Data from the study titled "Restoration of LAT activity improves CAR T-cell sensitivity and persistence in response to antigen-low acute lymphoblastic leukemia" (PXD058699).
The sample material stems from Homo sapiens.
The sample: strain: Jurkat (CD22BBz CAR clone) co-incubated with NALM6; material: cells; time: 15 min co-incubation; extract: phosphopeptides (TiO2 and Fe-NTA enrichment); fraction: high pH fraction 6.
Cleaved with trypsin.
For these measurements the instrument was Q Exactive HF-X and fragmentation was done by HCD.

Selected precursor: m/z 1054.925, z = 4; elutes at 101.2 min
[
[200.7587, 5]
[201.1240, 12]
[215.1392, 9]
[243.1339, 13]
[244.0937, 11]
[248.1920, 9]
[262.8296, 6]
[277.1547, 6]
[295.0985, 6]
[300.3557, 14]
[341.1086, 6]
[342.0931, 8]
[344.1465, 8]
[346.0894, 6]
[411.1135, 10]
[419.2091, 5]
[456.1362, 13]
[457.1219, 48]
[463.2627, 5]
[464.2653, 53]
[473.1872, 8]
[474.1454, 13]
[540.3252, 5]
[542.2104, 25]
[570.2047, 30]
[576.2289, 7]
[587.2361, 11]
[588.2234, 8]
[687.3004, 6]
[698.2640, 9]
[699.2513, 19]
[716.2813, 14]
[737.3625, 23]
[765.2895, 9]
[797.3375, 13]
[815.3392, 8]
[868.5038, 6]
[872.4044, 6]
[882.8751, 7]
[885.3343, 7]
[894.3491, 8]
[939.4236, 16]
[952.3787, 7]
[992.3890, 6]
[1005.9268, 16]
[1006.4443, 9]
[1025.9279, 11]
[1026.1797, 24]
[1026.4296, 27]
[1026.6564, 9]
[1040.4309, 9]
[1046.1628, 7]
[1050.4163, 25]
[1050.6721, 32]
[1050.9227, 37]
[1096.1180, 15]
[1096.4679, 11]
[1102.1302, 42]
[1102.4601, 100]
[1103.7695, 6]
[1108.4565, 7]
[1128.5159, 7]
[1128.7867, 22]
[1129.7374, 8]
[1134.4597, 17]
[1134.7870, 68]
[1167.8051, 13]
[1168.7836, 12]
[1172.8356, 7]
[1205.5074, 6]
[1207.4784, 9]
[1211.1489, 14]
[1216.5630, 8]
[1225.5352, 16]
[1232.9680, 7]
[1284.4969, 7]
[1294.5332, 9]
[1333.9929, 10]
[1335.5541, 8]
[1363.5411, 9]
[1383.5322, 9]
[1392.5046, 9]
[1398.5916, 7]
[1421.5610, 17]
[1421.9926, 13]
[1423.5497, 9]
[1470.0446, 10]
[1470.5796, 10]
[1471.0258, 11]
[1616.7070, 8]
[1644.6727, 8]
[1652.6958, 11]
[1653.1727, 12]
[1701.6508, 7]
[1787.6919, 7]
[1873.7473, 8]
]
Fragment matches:
y4 464.2653
y7 737.3625
y9 939.4236
y12 1225.5352
y13 1392.5046
y14++ 765.2895
y28++ 1653.1727
y29++ 1701.6508
y29+++ 1134.7870
y30+++ 1167.8051
y35+++ 1363.5411
b2 244.0937
b4 474.1454
b5 587.2361
b6 716.2813
b7 815.3392
y11-NH3++ 576.2289
y12-H2O 1207.4784
y13-H3PO4 1294.5332
y16-H2O++ 885.3343
y29-H3PO4++ 1652.6958
b3-H2O 341.1086
b3-NH3 342.0931
b4-H2O 456.1362
b4-NH3 457.1219
b5-NH3 570.2047
b6-H2O 698.2640
b6-NH3 699.2513
b7-H2O 797.3375
b22-H2O++ 1335.5541
prec-H2O++++ 1050.4163
prec-NH3++++ 1050.6721
internal LE-CO 215.1392
internal LE 243.1339
internal DDL 344.1465
internal DDD 346.0894
internal DDLE 473.1872
prec-NH3++++ 13C 1050.9227
What it could be:
- QDDDLEVPAYEDIFR(+6.02)DEEEDEEHS(+79.97)GNDSDGSEPSEK(+4.03) - fair, 80%
- QDDDLEVPAYEDIFR(+6.02)DEEEDEEHSGNDS(+79.97)DGSEPSEK(+4.03) - speculative, 5%
Observed mass: 4215.671 Da